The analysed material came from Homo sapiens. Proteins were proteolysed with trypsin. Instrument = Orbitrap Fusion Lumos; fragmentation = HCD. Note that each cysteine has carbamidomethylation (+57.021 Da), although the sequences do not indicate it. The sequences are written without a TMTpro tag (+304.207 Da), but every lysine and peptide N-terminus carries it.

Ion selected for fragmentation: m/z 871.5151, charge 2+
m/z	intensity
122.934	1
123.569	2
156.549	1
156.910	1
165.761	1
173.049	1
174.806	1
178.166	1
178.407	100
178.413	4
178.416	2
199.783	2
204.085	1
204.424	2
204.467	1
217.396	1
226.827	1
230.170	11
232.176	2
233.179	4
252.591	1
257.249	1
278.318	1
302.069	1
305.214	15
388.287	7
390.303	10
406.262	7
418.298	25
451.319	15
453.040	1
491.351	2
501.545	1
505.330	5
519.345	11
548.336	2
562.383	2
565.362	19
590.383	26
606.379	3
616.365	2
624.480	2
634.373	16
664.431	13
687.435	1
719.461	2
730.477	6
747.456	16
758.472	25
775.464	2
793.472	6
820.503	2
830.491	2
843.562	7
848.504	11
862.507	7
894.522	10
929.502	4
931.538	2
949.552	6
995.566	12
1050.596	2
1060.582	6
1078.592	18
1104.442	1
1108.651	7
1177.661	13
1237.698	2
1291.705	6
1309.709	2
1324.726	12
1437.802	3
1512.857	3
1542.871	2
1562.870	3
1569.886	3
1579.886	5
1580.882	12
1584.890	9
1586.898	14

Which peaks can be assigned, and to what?
y1 +K at 451.319; y2 +N at 565.362; y3 +V at 664.431; y4 +E at 793.472; y5 +T at 894.522; y6 +T at 995.566; y7 +L at 1108.651; y8 +E at 1237.698; y9 +S at 1324.726; b1 +I at 418.298; b2 +S at 505.330; b3 +E at 634.373; b4 +L at 747.456; b5 +T at 848.504; b6 +T at 949.552; b7 +E at 1078.592; b8 +V at 1177.661; b9 +N at 1291.705; y2-NH3 at 548.336; y4-H2O at 775.464; b3-H2O at 616.365; b5-H2O at 830.491; b6-H2O at 931.538; b7-H2O at 1060.582; a1 at 390.303; a3 at 606.379; a4 at 719.461; a5 at 820.503; a7 at 1050.596; parent-H2O++ at 862.507; tag ion at 305.214

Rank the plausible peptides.
1) ISELTTEVNK: 99%